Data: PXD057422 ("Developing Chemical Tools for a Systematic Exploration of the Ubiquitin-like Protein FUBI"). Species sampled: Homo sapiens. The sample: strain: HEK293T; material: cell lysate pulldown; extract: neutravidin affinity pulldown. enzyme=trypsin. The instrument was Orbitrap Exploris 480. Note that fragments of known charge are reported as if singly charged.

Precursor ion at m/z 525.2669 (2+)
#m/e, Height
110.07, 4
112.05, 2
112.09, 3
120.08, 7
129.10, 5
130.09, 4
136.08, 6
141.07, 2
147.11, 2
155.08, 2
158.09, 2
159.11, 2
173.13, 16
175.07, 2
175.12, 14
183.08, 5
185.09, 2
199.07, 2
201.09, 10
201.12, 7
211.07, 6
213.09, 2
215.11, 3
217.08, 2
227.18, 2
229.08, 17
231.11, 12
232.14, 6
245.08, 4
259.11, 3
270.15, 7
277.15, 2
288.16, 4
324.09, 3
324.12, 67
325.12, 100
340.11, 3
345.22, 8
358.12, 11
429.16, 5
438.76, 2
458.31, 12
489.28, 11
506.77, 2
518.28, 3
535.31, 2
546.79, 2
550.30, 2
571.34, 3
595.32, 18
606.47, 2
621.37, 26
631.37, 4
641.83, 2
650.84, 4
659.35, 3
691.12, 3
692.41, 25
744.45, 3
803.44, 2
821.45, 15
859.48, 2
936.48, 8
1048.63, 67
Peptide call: (+42.01)-ADEAYLIGR, likely
Neutral mass: 1048.519 Da
Peak labels: 175.12 is y1 +R | 232.14 is y2 +G | 345.22 is y3 +I | 458.31 is y4 +L | 621.37 is y5 +Y | 692.41 is y6 +A | 821.45 is y7 +E | 936.48 is y8 +D | 229.08 is b2 +(+42.01)-AD | 358.12 is b3 +E | 429.16 is b4 +A | 158.09 is y1-NH3 | 215.11 is y2-NH3 | 803.44 is y7-H2O | 211.07 is b2-H2O | 340.11 is b3-H2O | 201.09 is a2 | 112.09 is Imm-R-NH3 | 136.08 is Imm-Y